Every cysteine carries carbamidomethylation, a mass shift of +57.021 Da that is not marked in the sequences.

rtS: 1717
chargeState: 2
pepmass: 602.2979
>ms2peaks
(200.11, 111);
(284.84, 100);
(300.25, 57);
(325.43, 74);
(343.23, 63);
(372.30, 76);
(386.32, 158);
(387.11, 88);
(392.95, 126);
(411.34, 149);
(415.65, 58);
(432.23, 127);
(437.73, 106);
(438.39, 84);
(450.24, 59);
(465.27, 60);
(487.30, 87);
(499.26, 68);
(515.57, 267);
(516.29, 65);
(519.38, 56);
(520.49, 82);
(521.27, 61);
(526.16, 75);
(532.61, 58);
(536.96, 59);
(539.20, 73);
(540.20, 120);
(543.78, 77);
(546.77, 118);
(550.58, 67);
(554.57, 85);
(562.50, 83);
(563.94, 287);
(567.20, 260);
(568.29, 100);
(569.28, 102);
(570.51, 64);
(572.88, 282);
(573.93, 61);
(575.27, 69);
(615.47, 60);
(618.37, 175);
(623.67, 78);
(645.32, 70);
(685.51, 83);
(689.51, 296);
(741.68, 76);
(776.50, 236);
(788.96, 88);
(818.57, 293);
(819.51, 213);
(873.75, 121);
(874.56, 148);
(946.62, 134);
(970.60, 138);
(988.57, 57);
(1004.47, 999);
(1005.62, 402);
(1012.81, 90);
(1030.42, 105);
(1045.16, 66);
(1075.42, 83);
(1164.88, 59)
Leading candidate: AKWEAWNGNK
Match probability: 99%
Runners-up: none in contention
Modified residues: none
Calculated monoisotopic mass: 1202.5833 Da
Intensity explained: 40%
Bond coverage: 6 of 9
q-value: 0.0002
Order taken from the database: N7-K10
Labelled peaks: b2 = 200.11; y3-H2O = 300.25; b3 = 386.32; y4 = 432.23; a4 = 487.30; b4 = 515.57; y9 2+ = 567.20; b5-NH3 = 569.28; y5 = 618.37; y6 = 689.51; y7 = 818.57; y8 = 1004.47; y8 13C = 1005.62

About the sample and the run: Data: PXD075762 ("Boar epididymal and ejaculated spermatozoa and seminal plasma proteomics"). Organism: Sus scrofa domesticus. Experimental condition: strain: Pietrain; material: epididymal spermatozoa; health: mature fertile; fraction: gel band 19; extract: SDS extraction, SDS-PAGE in-gel tryptic digest. enzyme=trypsin. Spectra were recorded on LTQ Orbitrap Velos using CID fragmentation. Fragment m/z values are accurate only to about 0.5.